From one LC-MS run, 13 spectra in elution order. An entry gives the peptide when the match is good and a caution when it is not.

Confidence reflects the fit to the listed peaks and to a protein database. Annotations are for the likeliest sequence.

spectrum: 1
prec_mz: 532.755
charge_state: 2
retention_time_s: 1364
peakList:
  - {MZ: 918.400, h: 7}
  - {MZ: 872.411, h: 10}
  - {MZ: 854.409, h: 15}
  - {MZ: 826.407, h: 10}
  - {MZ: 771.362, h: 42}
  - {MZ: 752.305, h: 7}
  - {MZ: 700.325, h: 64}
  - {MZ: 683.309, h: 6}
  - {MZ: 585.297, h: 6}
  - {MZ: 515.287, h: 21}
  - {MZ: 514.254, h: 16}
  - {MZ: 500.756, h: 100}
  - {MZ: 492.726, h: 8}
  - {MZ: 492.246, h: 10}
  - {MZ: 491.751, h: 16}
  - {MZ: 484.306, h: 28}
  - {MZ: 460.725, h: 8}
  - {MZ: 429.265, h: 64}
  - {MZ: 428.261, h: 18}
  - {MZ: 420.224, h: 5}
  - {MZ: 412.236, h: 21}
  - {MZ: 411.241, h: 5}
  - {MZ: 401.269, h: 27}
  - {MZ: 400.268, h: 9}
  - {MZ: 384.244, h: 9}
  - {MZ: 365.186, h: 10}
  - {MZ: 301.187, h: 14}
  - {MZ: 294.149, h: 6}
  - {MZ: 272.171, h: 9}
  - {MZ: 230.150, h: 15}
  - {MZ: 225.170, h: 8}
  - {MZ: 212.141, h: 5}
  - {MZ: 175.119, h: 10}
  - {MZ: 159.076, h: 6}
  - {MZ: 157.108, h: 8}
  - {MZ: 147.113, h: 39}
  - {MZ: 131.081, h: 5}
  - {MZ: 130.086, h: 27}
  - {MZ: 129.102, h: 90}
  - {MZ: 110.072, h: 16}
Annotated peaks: 129.10 -> y1-H2O, 130.09 -> y1-NH3, 147.11 -> y1, 230.15 -> y2-CH4SO, 294.15 -> y2, 301.19 -> y3-CH4SO, 365.19 -> y3, 500.76 -> p-CH4SO 2+, 585.30 -> b5, 700.33 -> b6, 771.36 -> b7, 918.40 -> b8
ID: RLT(fo)DADAM(ox)K
Probability: 0.45
Lower-ranked matches: (fo)-RLTDADAM(ox)K (0.40)
From protein: ATP synthase F(1) complex subunit alpha, mitochondrial (Atp5f1a, Q03265)

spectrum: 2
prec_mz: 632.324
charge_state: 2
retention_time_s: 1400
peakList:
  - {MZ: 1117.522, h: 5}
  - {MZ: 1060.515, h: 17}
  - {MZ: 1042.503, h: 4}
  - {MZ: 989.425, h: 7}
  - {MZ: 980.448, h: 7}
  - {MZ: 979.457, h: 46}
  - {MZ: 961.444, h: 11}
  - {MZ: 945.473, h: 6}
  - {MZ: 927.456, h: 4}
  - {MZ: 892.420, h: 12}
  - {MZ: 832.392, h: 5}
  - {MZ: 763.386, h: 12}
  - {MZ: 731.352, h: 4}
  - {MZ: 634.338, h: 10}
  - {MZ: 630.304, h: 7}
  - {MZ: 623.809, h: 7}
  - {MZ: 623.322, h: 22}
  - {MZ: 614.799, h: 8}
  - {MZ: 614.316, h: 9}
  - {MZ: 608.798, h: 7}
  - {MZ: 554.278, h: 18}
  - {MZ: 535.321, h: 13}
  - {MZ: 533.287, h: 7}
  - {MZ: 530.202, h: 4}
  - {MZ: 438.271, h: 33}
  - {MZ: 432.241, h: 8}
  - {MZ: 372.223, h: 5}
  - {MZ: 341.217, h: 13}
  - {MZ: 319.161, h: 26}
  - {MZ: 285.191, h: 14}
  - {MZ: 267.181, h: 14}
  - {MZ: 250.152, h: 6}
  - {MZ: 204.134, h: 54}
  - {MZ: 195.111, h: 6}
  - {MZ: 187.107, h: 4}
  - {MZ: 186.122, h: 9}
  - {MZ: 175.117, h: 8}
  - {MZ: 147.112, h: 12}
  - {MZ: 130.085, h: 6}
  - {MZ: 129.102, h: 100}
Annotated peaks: 129.10 -> a1, 130.09 -> y1-NH3, 147.11 -> y1, 186.12 -> y2-H2O, 187.11 -> y2-NH3, 204.13 -> y2, 267.18 -> b2-H2O, 285.19 -> b2, 319.16 -> y3, 372.22 -> b3, 432.24 -> y4, 533.29 -> y5, 554.28 -> y10 2+, 623.32 -> p-H2O 2+, 623.81 -> p-NH3 2+, 630.30 -> b5, 634.34 -> y6, 731.35 -> b6, 763.39 -> y7, 832.39 -> b7, 892.42 -> y8, 945.47 -> b8, 961.44 -> y9-H2O, 979.46 -> y9, 1042.50 -> b9-H2O, 1060.52 -> b9, 1117.52 -> b10
ID: (fo)-KKSEETTIDGK
Probability: 0.70
Lower-ranked matches: K(fo)KSEETTIDGK (0.10); KK(fo)SEETTIDGK (0.05)
From protein: Triadin (Trdn, E9Q9K5)

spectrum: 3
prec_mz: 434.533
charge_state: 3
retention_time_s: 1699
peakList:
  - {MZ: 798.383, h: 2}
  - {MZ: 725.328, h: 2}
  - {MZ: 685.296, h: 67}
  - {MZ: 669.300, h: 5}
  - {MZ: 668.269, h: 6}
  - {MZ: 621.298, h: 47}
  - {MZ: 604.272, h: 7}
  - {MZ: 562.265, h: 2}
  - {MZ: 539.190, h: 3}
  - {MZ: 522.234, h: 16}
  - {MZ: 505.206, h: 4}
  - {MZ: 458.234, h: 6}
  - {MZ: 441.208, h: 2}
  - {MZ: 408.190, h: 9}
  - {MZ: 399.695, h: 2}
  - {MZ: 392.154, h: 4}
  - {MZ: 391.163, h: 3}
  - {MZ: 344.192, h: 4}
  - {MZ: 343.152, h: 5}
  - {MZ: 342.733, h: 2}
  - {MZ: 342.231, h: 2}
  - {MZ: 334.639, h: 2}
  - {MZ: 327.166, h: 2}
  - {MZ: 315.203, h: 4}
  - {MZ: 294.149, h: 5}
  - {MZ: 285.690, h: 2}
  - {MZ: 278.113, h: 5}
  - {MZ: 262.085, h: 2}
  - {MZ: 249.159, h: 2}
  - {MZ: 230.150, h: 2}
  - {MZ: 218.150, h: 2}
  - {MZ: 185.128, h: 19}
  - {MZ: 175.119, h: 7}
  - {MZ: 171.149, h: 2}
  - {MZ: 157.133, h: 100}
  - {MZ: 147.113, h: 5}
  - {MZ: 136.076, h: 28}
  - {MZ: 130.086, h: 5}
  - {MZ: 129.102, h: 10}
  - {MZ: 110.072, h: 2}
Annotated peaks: 129.10 -> a1, 130.09 -> y1-NH3, 136.08 -> immonium Y, 147.11 -> y1, 218.15 -> y2, 315.20 -> y3, 327.17 -> b3-CH4SO, 391.16 -> b3, 562.27 -> y5, 725.33 -> y6
ID: (fo)-KSM(ox)SVYC(cam)SPAK
Probability: 0.15
Lower-ranked matches: K(fo)SM(ox)SVYC(cam)SPAK (0.15); KS(fo)M(ox)SVYC(cam)SPAK (0.10)

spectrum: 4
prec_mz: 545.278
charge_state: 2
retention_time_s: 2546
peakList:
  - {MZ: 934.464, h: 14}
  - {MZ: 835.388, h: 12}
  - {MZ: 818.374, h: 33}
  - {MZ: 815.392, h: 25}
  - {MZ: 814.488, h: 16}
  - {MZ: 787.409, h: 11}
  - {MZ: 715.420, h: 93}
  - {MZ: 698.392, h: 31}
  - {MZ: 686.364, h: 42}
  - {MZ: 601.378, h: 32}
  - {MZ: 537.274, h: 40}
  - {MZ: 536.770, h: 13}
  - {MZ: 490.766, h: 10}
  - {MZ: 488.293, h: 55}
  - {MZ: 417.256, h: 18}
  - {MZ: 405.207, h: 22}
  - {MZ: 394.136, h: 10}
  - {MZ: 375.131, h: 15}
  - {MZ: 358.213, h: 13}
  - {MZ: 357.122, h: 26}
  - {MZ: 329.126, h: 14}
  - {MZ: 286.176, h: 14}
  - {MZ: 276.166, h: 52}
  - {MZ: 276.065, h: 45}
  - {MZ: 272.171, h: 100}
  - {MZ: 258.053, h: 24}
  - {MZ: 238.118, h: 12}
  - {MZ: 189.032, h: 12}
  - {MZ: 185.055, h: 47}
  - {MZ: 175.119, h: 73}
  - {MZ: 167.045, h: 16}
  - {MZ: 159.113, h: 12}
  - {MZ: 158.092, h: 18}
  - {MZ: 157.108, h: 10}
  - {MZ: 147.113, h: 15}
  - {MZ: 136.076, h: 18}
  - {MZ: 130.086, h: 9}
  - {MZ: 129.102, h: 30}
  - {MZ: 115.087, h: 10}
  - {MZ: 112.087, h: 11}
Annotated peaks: 112.09 -> immonium R-NH3, 157.11 -> y1-H2O, 158.09 -> y1-NH3, 175.12 -> y1, 189.03 -> b1, 258.05 -> b2-H2O, 276.07 -> b2, 357.12 -> b3-H2O, 358.21 -> y6 2+, 375.13 -> b3, 417.26 -> y3, 488.29 -> y4, 601.38 -> y5, 698.39 -> y6-NH3, 715.42 -> y6, 814.49 -> y7
ID: (fo)-C(cam)SVNLANKR
Probability: 0.85
Matched intensity: 46% | Cleavages seen: 7 of 8 | From protein: Four and a half LIM domains protein 1 (Fhl1, P97447) | Order taken from the database: N7-K8

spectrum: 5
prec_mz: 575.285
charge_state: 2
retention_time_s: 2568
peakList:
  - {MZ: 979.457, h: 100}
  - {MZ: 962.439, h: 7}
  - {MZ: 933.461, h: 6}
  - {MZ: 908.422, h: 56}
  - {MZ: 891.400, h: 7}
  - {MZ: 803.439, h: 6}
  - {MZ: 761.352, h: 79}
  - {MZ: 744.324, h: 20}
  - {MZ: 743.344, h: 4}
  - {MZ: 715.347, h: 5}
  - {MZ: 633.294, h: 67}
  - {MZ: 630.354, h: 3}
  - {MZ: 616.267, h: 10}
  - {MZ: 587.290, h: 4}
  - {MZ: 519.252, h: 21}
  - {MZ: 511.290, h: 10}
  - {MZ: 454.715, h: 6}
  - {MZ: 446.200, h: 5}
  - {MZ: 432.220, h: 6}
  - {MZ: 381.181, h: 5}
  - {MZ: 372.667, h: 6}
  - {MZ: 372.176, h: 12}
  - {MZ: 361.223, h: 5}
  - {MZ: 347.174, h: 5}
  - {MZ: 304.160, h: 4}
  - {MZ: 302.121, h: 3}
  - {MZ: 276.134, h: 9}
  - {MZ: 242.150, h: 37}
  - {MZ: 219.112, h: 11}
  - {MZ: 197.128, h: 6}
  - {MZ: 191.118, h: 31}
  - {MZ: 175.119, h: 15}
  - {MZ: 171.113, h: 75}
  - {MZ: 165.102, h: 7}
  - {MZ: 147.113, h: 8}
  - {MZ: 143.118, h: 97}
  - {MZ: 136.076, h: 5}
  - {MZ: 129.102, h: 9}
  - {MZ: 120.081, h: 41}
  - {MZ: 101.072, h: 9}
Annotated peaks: 101.07 -> immonium Q, 120.08 -> immonium F, 143.12 -> a2, 171.11 -> b2, 175.12 -> y1, 191.12 -> internal AF-CO, 219.11 -> internal AF, 242.15 -> b3, 276.13 -> internal FQ, 304.16 -> y2, 372.18 -> y6-H2O 2+, 372.67 -> y6-NH3 2+, 381.18 -> y6 2+, 432.22 -> y3, 446.20 -> y7-NH3 2+, 454.72 -> y7 2+, 519.25 -> y4, 616.27 -> y5-NH3, 633.29 -> y5, 743.34 -> y6-H2O, 744.32 -> y6-NH3, 761.35 -> y6, 891.40 -> y7-NH3, 908.42 -> y7, 962.44 -> y8-NH3, 979.46 -> y8
ID: AVAFQNSQT(fo)R
Probability: 0.85
Lower-ranked matches: AVAFQNS(fo)QTR (0.05)
Matched intensity: 90% | Cleavages seen: 8 of 9 | From protein: Cytochrome b-c1 complex subunit 2, mitochondrial (Uqcrc2, Q9DB77) | Order taken from the database: A1-V2

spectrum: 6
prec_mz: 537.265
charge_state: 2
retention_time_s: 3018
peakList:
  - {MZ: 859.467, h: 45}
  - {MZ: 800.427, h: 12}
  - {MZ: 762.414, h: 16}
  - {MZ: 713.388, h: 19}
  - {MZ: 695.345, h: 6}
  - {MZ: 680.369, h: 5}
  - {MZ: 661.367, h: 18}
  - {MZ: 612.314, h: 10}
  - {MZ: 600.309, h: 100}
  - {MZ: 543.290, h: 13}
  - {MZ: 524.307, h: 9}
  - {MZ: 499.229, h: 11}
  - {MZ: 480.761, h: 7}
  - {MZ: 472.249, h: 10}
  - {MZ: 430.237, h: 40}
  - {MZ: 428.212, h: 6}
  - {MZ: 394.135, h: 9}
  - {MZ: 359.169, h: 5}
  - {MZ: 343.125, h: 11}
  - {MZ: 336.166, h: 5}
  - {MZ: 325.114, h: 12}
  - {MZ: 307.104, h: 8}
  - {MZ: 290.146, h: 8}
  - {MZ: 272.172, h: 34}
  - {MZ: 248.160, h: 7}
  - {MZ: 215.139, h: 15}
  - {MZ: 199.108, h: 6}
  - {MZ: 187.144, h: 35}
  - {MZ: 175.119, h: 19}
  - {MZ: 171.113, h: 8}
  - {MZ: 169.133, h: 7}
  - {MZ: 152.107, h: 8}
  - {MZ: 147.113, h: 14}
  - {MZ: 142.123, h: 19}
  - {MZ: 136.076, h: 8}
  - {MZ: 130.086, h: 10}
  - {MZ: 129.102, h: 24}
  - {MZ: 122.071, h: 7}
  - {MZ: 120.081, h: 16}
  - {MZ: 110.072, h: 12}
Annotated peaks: 175.12 -> y1, 343.13 -> b4-H2O, 359.17 -> y3, 472.25 -> y4, 543.29 -> y5, 600.31 -> y6, 713.39 -> y7, 800.43 -> y8
ID: EGSSIGAID(-h2o)SR
Probability: 0.65
Lower-ranked matches: EGSSIGAIDS(-h2o)R (0.20)
From protein: Citrate synthase, mitochondrial (Cs, Q9CZU6)

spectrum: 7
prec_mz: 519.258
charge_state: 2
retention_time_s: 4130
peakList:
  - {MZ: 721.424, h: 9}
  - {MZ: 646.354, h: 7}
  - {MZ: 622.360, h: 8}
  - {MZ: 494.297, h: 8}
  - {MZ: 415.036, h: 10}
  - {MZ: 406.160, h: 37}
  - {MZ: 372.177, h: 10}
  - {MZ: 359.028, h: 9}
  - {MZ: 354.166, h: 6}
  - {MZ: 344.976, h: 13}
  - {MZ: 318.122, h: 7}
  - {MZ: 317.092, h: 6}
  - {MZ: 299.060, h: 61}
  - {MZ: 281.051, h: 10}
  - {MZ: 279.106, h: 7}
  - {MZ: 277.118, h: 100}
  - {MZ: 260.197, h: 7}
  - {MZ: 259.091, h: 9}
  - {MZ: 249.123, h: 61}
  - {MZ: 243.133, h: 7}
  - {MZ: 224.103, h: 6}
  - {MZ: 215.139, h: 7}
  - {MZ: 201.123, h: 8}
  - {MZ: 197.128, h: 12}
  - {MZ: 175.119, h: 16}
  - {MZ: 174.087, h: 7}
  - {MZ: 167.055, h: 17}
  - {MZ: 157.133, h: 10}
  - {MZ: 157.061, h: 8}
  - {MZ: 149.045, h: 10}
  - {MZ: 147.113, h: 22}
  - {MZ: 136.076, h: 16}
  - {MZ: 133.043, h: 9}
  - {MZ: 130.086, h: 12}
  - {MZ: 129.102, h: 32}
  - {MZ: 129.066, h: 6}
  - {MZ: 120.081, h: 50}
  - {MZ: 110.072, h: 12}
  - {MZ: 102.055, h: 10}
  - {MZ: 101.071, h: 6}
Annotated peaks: 101.07 -> immonium Q, 129.07 -> a1, 129.10 -> y1-H2O, 130.09 -> y1-NH3, 133.04 -> immonium C(cam), 136.08 -> immonium Y, 147.11 -> y1, 157.06 -> b1, 260.20 -> y2, 317.09 -> b2, 494.30 -> y4, 622.36 -> y5, 721.42 -> y6
ID: (fo)-QC(cam)VQYALK
Probability: 0.75

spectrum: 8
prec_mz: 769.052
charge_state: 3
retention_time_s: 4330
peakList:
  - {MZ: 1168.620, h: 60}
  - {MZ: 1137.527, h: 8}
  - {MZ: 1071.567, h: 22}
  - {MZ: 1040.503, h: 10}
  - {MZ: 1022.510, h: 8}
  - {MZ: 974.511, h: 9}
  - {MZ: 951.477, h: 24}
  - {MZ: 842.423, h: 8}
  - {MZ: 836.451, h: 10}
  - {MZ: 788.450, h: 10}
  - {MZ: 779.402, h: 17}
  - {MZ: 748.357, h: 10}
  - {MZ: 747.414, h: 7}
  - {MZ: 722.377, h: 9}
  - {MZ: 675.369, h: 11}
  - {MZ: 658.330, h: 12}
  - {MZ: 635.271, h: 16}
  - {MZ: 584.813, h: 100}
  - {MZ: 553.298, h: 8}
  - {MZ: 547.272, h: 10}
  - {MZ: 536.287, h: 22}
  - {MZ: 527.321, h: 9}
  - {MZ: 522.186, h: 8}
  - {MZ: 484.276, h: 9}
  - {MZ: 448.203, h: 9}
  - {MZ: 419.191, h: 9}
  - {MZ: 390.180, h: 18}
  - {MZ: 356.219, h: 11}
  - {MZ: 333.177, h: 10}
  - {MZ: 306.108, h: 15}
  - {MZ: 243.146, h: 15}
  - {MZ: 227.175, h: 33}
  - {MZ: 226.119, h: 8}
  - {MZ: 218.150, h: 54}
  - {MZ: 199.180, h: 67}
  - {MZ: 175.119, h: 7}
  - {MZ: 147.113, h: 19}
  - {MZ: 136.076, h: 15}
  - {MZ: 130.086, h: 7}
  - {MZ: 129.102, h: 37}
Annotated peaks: 129.10 -> y1-H2O, 130.09 -> y1-NH3, 147.11 -> y1, 199.18 -> a2, 218.15 -> y2, 227.18 -> b2, 243.15 -> internal NK, 333.18 -> y3, 356.22 -> b3, 390.18 -> internal NKM(ox), 448.20 -> y4, 484.28 -> b4, 522.19 -> internal IEQC(triox), 536.29 -> y10 2+, 547.27 -> y5, 584.81 -> y11 2+, 635.27 -> b5, 658.33 -> y12 2+, 675.37 -> y6, 722.38 -> y13 2+, 748.36 -> b6, 779.40 -> y14 2+, 788.45 -> y7, 974.51 -> y9, 1071.57 -> y10, 1137.53 -> b9, 1168.62 -> y11
ID: IIEQC(triox)LNKM(ox)PPGEIKVDDAK
Probability: 0.90
Matched intensity: 82% | Cleavages seen: 17 of 19 | From protein: NADH dehydrogenase [ubiquinone] iron-sulfur protein 2, mitochondrial (Ndufs2, Q91WD5) | Order taken from the database: G12-E13

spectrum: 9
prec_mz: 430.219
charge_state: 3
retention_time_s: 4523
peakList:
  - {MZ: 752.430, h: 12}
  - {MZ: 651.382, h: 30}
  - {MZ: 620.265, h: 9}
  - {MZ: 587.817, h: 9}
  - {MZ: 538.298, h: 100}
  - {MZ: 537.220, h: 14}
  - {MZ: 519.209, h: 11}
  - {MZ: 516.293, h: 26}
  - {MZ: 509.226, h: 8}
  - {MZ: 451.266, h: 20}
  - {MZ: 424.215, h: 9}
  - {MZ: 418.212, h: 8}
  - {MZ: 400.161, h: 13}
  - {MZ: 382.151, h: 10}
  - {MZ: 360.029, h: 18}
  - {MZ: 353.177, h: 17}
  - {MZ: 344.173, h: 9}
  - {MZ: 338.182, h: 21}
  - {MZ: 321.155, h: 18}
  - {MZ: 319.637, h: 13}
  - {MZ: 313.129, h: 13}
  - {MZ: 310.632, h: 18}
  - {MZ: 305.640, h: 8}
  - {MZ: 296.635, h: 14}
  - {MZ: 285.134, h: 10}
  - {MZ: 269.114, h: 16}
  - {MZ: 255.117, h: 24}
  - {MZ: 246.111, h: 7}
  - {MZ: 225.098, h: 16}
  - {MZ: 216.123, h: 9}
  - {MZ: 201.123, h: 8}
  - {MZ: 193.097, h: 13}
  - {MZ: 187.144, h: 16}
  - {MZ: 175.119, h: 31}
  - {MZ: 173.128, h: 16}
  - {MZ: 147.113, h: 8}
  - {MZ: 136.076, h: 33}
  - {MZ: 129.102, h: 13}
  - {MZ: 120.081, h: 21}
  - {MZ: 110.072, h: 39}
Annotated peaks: 110.07 -> immonium H, 120.08 -> immonium F, 136.08 -> immonium Y, 173.13 -> internal LS-CO, 175.12 -> y1, 201.12 -> internal LS, 225.10 -> internal HS, 269.11 -> b4 2+, 285.13 -> a2, 310.63 -> b5-H2O 2+, 313.13 -> b2, 319.64 -> b5 2+, 321.16 -> y2-NH3, 338.18 -> y2, 382.15 -> b3-H2O, 400.16 -> b3, 424.22 -> p-H2O 3+, 451.27 -> y3, 509.23 -> a4, 519.21 -> b4-H2O, 537.22 -> b4, 538.30 -> y4, 651.38 -> y5, 752.43 -> y6
ID: (fo)-FHSHTLSLYR
Probability: 0.85
Matched intensity: 71% | Cleavages seen: 8 of 9 | From protein: Ryanodine receptor 1 (Ryr1, E9PZQ0) | Order taken from the database: F1-H2

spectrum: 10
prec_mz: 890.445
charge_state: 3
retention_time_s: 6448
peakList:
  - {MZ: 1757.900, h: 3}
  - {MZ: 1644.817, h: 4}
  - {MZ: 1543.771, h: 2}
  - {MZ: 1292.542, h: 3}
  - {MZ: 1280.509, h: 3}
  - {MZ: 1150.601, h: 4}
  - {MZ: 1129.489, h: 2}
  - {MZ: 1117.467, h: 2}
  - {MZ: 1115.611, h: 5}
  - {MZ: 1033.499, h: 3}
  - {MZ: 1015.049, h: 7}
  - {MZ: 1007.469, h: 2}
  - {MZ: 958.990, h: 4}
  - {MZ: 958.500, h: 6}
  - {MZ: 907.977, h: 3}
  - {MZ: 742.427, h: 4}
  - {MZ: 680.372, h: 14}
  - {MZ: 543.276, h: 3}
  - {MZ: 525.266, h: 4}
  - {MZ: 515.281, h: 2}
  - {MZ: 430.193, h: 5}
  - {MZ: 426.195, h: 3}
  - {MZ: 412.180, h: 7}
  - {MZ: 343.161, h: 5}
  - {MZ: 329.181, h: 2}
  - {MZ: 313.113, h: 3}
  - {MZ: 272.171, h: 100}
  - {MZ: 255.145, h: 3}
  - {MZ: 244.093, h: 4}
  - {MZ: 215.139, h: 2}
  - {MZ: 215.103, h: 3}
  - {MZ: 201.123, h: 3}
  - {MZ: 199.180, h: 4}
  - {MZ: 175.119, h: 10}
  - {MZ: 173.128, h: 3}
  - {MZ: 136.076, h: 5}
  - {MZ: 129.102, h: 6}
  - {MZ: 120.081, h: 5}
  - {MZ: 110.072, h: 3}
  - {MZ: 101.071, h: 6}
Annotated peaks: 101.07 -> immonium Q, 110.07 -> immonium H, 173.13 -> internal SI-CO, 175.12 -> y1, 201.12 -> internal SI, 215.10 -> b2, 215.14 -> internal LT, 244.09 -> internal DQ, 255.15 -> y2-NH3, 272.17 -> y2, 329.18 -> internal QSI, 343.16 -> b3, 412.18 -> b4-H2O, 430.19 -> b4, 515.28 -> a5, 525.27 -> b5-H2O, 543.28 -> b5, 680.37 -> y6, 907.98 -> y17-H3PO4 2+, 958.50 -> y18-H3PO4 2+, 1033.50 -> y9
ID: VDQSILTGESVS(ph)VIKHTDPVPDPR
Probability: 0.40
Lower-ranked matches: VDQSILTGES(ph)VSVIKHTDPVPDPR (0.40)

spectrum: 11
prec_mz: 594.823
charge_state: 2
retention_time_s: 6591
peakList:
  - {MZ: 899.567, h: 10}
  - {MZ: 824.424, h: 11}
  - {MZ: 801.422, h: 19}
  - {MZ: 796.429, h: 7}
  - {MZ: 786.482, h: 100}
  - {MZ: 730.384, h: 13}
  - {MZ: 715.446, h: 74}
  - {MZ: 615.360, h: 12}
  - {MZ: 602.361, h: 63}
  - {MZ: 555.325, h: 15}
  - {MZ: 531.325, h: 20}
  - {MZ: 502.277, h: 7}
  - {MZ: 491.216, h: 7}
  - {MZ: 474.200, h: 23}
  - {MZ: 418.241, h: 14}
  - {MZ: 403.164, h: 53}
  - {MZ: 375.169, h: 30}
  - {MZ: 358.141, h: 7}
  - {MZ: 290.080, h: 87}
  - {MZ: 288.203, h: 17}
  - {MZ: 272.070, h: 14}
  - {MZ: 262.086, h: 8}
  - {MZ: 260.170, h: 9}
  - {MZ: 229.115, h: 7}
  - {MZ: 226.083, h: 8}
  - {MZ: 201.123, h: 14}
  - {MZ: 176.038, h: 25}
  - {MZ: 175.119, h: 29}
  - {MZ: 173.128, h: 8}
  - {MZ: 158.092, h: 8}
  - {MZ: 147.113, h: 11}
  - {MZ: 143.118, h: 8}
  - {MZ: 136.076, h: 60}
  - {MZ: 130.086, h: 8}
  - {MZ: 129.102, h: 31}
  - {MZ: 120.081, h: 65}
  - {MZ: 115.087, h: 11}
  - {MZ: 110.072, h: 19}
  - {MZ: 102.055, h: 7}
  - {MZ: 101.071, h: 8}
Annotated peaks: 158.09 -> y1-NH3, 175.12 -> y1, 176.04 -> b1, 226.08 -> b2-CH4SO, 262.09 -> a2, 272.07 -> b2-H2O, 290.08 -> b2, 375.17 -> a3, 403.16 -> b3, 418.24 -> y4, 474.20 -> b4, 531.33 -> y5, 602.36 -> y6, 715.45 -> y7, 786.48 -> y8, 899.57 -> y9
ID: (fo)-M(ox)NLAIALTAAR
Probability: 0.90
Matched intensity: 60% | Cleavages seen: 8 of 10 | From protein: Glycerol-3-phosphate dehydrogenase, mitochondrial (Gpd2, Q64521) | Order taken from the database: T8-A10

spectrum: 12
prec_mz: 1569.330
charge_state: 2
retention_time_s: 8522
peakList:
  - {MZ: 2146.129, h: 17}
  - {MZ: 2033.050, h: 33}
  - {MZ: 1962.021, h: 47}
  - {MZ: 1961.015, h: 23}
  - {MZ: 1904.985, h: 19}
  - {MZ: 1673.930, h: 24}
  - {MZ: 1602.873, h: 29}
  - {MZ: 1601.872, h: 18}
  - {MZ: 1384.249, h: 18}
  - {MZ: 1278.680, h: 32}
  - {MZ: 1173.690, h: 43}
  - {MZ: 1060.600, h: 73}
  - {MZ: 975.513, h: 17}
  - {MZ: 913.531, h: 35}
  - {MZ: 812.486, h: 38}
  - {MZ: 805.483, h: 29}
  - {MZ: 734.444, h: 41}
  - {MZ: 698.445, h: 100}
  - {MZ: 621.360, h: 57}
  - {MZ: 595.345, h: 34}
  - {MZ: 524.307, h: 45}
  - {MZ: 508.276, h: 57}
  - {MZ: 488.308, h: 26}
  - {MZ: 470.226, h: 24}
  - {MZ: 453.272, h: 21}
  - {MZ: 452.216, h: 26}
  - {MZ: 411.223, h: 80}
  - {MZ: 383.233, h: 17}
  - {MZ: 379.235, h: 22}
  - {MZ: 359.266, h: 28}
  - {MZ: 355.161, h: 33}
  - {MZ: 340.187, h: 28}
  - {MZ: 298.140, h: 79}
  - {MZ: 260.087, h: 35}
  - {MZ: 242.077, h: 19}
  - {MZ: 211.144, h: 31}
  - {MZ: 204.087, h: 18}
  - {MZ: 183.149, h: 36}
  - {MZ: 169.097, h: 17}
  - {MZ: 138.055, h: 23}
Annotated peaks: 242.08 -> b3-H2O, 260.09 -> b3, 298.14 -> internal PAE, 340.19 -> internal PLE, 355.16 -> b4-H2O, 359.27 -> y3, 379.24 -> internal PLPA, 411.22 -> internal LPAE, 452.22 -> b5-H2O, 453.27 -> internal PLEI, 470.23 -> b5, 488.31 -> y4, 508.28 -> internal PLPAE, 524.31 -> internal PAEIL, 595.35 -> internal PAEILA, 621.36 -> internal PLPAEI, 698.45 -> y6, 812.49 -> y7, 913.53 -> y8, 975.51 -> b10-H2O, 1060.60 -> y9, 1173.69 -> y10, 1601.87 -> y15, 1602.87 -> y15 iso1, 1961.02 -> y19, 1962.02 -> y19 iso1
ID: DGSIPLPAEILAGGC(pam)AGGSQVIFTNPLEIVK
Probability: 0.35

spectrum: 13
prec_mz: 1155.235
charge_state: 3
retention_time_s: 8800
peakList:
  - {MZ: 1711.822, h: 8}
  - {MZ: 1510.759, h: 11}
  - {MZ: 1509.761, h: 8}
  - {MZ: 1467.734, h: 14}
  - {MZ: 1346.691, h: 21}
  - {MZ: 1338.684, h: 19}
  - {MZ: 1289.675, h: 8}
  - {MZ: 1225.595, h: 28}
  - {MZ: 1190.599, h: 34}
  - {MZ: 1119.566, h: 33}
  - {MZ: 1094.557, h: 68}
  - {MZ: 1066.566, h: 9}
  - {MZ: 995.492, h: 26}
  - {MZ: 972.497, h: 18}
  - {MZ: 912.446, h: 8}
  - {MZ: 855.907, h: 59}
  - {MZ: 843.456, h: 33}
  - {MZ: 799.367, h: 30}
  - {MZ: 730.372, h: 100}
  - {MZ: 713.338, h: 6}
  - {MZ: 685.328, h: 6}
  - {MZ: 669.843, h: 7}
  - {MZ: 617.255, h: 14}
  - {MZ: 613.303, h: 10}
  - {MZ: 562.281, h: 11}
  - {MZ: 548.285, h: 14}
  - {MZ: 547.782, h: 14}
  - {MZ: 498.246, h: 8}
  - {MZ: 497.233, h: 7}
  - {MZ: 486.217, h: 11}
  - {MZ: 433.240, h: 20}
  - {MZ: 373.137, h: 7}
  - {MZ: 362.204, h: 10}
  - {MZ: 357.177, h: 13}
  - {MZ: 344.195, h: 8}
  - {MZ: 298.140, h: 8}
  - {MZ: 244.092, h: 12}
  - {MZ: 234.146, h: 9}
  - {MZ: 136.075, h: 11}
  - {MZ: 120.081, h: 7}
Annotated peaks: 120.08 -> immonium F, 136.08 -> immonium Y, 234.15 -> y2, 244.09 -> internal EN, 298.14 -> internal PAE, 344.20 -> y3-H2O, 357.18 -> y7-NH3 2+, 362.20 -> y3, 373.14 -> internal ENE, 433.24 -> y4, 486.22 -> internal LENE, 497.23 -> internal PAEAQ, 498.25 -> b9 2+, 547.78 -> b10 2+, 548.29 -> b10 2+ iso1, 562.28 -> y5, 613.30 -> b11 2+, 669.84 -> b12 2+, 685.33 -> b6, 713.34 -> y7-NH3, 730.37 -> y7, 799.37 -> b7, 843.46 -> y8, 855.91 -> b15 2+, 912.45 -> b16 2+, 972.50 -> y9, 995.49 -> b9, 1066.57 -> a10, 1094.56 -> b10, 1119.57 -> y10, 1190.60 -> y11, 1225.60 -> b11, 1289.68 -> y12, 1338.68 -> b12, 1346.69 -> y13, 1467.73 -> b13, 1509.76 -> y14, 1510.76 -> y14 iso1
ID: (fo)-SAIRDNNPVVMLENELMYGVAFELPAEAQSK
Probability: 0.65
Lower-ranked matches: S(fo)AIRDNNPVVMLENELMYGVAFELPAEAQSK (0.15)

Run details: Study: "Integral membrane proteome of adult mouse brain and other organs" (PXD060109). Sample species: Mus musculus. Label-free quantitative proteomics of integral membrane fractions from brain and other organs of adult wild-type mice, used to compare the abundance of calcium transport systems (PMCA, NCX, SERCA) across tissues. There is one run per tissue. Recorded for this sample: genotype: wild type; material: skeletal muscle; extract: integral membrane fraction (carbonate-extracted); time: adult. Proteins were digested with trypsin.